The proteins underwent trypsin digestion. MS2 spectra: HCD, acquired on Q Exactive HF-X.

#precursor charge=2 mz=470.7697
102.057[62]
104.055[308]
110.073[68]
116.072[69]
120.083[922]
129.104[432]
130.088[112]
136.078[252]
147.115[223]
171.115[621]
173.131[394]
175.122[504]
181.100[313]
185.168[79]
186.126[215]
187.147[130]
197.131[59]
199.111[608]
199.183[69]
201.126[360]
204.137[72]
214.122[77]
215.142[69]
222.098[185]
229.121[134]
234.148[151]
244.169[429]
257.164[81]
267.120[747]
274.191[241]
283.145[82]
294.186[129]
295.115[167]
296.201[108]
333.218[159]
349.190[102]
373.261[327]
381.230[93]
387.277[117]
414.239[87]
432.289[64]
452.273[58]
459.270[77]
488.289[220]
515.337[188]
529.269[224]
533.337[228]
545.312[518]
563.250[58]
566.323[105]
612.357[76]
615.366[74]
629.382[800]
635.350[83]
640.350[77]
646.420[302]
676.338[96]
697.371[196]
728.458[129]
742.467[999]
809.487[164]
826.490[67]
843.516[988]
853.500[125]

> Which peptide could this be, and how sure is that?
- MYITVVSK (confident, 99%)

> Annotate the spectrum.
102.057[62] [unassigned]
104.055[308] [imm(M)]
110.073[68] [unassigned]
116.072[69] [unassigned]
120.083[922] [unassigned]
129.104[432] [y1-H2O]
130.088[112] [y1-NH3]
136.078[252] [imm(Y)]
147.115[223] [y1]
171.115[621] [unassigned]
173.131[394] [unassigned]
175.122[504] [unassigned]
181.100[313] [unassigned]
185.168[79] [unassigned]
186.126[215] [unassigned]
187.147[130] [unassigned]
197.131[59] [unassigned]
199.111[608] [unassigned]
199.183[69] [unassigned]
201.126[360] [unassigned]
204.137[72] [unassigned]
214.122[77] [unassigned]
215.142[69] [unassigned]
222.098[185] [unassigned]
229.121[134] [unassigned]
234.148[151] [y2]
244.169[429] [unassigned]
257.164[81] [unassigned]
267.120[747] [a2]
274.191[241] [unassigned]
283.145[82] [unassigned]
294.186[129] [unassigned]
295.115[167] [b2]
296.201[108] [unassigned]
333.218[159] [y3]
349.190[102] [unassigned]
373.261[327] [unassigned]
381.230[93] [unassigned]
387.277[117] [unassigned]
414.239[87] [unassigned]
432.289[64] [y4]
452.273[58] [unassigned]
459.270[77] [unassigned]
488.289[220] [unassigned]
515.337[188] [unassigned]
529.269[224] [unassigned]
533.337[228] [y5]
545.312[518] [unassigned]
563.250[58] [unassigned]
566.323[105] [unassigned]
612.357[76] [unassigned]
615.366[74] [unassigned]
629.382[800] [unassigned]
635.350[83] [unassigned]
640.350[77] [unassigned]
646.420[302] [y6]
676.338[96] [unassigned]
697.371[196] [unassigned]
728.458[129] [unassigned]
742.467[999] [unassigned]
809.487[164] [y7]
826.490[67] [unassigned]
843.516[988] [unassigned]
853.500[125] [unassigned]
Probably co-isolated: DGKIDFSTGDVVR, charge 3, m/z 470.25; its peaks: y1 175.122, y2 274.191, y3 373.261, b4 414.239, y4 488.289, b5 529.269, y5 545.312, b6 676.338